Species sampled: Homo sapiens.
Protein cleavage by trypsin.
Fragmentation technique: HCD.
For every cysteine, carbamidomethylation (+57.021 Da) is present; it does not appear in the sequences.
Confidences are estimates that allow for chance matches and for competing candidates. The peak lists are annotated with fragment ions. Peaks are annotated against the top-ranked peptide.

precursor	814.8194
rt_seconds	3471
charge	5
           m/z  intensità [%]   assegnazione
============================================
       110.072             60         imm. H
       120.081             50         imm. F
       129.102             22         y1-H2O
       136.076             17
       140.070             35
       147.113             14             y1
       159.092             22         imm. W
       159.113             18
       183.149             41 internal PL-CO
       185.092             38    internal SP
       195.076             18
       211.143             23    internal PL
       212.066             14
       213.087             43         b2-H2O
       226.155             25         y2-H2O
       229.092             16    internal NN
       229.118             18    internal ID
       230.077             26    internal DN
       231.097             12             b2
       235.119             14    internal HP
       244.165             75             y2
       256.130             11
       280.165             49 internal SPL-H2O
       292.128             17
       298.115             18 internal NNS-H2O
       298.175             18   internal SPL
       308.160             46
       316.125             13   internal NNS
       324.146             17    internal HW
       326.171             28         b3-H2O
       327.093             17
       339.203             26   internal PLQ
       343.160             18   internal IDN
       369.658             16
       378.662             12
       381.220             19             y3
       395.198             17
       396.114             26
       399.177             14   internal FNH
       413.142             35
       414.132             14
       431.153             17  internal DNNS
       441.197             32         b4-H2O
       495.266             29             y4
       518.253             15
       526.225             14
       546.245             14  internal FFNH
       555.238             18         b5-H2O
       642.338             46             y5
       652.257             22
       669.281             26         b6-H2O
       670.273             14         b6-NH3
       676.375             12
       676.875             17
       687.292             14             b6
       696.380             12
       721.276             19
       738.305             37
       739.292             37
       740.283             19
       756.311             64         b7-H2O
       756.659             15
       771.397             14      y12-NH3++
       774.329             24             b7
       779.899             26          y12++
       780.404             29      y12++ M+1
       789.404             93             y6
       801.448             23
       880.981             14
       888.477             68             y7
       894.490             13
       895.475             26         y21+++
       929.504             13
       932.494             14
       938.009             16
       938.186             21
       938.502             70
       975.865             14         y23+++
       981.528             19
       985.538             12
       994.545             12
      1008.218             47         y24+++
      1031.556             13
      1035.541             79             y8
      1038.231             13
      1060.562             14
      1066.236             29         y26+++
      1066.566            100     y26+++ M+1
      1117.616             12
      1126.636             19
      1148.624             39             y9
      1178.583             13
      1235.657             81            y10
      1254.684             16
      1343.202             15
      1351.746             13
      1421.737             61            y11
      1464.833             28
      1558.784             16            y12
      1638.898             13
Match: ETIDNNSVSSPLQSLQQRTWLIHWSLFVFFNHPK with an M+1 precursor
Reliability: fairly high, 85%
Runners-up: anything else (very low, 15%)
Monoisotopic mass: 4068.0646 Da
Bonds covered: 19 of 33
Source protein: Eukaryotic translation initiation factor 3 subunit E (EIF3E, P60228)
Residues: 194-227
Residues whose order the peaks leave open: E1-T2, I3-N6, L12-Q13, S14-I22